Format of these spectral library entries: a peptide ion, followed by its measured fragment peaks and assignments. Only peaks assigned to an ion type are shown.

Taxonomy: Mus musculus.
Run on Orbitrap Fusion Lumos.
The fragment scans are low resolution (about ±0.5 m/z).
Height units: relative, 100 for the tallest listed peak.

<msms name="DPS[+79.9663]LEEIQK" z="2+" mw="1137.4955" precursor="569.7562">
<m_z>129.11 147.14 185.10 195.09 213.10 257.17 275.20 282.07 380.18 388.26 517.26 520.83 628.34 646.31 759.51 828.38</m_z>
<rel>36 38 31 17 27 16 25 27 13 21 26 100 13 32 14 17</rel>
<annotation>"y1-H2O" "y1" "a2" "b2-H2O" "b2" "y2-H2O" "y2" "b3-H3PO4" "b3 or y6^2" "y3" "y4" "parent-H3PO4^2" "y5-H2O" "y5" "y6" "y7-H3PO4"</annotation>
</msms>
Certainty: secure, 99%